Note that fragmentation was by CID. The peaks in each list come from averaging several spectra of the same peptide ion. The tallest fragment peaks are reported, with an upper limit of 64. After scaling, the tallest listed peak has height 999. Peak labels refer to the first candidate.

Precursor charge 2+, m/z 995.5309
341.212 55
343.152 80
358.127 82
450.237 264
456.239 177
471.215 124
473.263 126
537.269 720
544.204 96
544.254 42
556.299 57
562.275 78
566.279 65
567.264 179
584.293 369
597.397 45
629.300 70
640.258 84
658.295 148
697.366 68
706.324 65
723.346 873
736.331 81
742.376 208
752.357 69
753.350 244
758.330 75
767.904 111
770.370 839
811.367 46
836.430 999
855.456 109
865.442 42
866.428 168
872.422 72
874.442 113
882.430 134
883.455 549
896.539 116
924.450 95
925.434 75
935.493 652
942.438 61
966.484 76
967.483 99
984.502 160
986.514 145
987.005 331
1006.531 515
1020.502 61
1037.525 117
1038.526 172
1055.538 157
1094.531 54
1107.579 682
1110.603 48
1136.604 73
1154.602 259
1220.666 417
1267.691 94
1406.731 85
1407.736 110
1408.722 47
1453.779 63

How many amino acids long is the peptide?
Residue count: 17.

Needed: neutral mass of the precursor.
1989.047 Da, the result of (m/z minus 1.00728) times 2.

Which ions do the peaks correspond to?
341.212 (b3) | 343.152 (int. LND) | 358.127 (int. NDQ) | 450.237 (y4) | 456.239 (b4) | 471.215 (int. LNDQ) | 537.269 (y5) | 544.204 (int. NDQW) | 556.299 (a5) | 566.279 (b5-H2O) | 567.264 (b5-NH3) | 584.293 (b5) | 706.324 (y6-NH3) | 723.346 (y6) | 742.376 (a6) | 752.357 (b6-H2O) | 753.350 (b6-NH3) | 767.904 (y13(2+)) | 770.370 (b6) | 836.430 (y7) | 855.456 (a7) | 865.442 (b7-H2O) | 866.428 (b7-NH3) | 882.430 (y15(2+)) | 883.455 (b7) | 935.493 (y8) | 966.484 (b8-H2O) | 967.483 (b8-NH3) | 984.502 (b8) | 986.514 (precursor-H2O(2+)) | 987.005 (precursor-NH3(2+)) | 1006.531 (y9) | 1037.525 (b9-H2O) | 1038.526 (b9-NH3) | 1055.538 (b9) | 1107.579 (y10) | 1136.604 (b10-H2O) | 1154.602 (b10) | 1220.666 (y11) | 1267.691 (b11) | 1406.731 (y12) | 1407.736 (y12 iso1) | 1408.722 (y12 iso2) | 1453.779 (b12)

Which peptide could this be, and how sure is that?
LLNDQWLTAVLWSGFAR
Probability: 0.99
Other possibilities: none found

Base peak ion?
The peak at m/z 836.430 belongs to y7, i.e. the last 7 residues (LWSGFAR), charge 1+.

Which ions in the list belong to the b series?
b3, b4, b5, b6, b7, b8, b9, b10, b11 and b12.

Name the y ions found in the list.
y4, y5, y6, y7, y8, y9, y10, y11, y12, y13 and y15.